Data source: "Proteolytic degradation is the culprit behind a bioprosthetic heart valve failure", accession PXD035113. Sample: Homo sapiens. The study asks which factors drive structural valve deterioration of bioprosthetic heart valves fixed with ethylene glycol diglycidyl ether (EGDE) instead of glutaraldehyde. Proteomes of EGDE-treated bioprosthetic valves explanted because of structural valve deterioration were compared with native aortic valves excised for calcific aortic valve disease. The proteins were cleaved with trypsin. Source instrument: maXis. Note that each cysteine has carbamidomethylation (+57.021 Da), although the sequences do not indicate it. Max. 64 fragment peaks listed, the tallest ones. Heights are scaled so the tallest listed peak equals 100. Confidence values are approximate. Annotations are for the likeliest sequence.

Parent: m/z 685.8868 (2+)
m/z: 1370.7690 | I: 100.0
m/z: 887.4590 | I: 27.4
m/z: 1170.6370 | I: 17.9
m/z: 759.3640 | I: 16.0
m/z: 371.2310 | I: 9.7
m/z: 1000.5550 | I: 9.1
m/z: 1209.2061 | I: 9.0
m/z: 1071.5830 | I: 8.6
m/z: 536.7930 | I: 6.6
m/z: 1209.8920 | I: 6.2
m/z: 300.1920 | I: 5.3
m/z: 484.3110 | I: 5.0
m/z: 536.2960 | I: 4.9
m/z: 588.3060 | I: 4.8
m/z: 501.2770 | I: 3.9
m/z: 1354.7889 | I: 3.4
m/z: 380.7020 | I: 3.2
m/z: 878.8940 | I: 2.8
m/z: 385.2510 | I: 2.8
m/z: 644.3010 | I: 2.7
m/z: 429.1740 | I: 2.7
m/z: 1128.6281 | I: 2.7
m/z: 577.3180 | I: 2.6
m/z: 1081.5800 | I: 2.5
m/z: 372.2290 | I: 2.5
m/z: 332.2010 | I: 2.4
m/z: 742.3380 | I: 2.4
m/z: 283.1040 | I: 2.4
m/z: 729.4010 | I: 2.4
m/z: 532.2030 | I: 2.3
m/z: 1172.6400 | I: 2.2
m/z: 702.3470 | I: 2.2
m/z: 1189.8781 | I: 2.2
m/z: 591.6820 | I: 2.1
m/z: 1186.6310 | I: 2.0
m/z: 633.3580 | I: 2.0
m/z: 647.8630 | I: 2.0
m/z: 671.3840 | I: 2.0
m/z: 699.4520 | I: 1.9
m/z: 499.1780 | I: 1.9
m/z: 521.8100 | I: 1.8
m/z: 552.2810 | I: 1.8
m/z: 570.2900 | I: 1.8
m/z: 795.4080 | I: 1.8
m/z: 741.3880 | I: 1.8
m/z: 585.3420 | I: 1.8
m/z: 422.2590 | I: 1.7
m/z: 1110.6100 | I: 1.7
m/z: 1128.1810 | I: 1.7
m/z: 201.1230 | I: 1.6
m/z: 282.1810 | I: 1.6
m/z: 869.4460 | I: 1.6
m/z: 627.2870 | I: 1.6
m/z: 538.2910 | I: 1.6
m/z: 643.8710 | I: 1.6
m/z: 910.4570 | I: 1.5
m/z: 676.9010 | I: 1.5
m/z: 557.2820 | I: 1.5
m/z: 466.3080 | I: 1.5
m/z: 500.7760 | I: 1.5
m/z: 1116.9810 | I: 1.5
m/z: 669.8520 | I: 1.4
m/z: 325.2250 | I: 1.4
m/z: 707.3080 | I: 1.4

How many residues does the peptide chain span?
The peptide is 13 residues long.

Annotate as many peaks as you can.
201.12  b2
282.18  b3-H2O
300.19  b3
371.23  b4
429.17  int(GNQE)
466.31  b5-H2O
484.31  b5
500.78  y9 2+
536.30  y10 2+
570.29  y5-H2O
577.32  y11-NH3 2+
588.31  y5
633.36  y12-H2O 2+
702.35  y6
742.34  y7-NH3
759.36  y7
869.45  y8-H2O
887.46  y8
1000.56  y9
1071.58  y10
1170.64  y11
1370.77  precursor

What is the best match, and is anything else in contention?
SLVAIKGNQESPK [secure]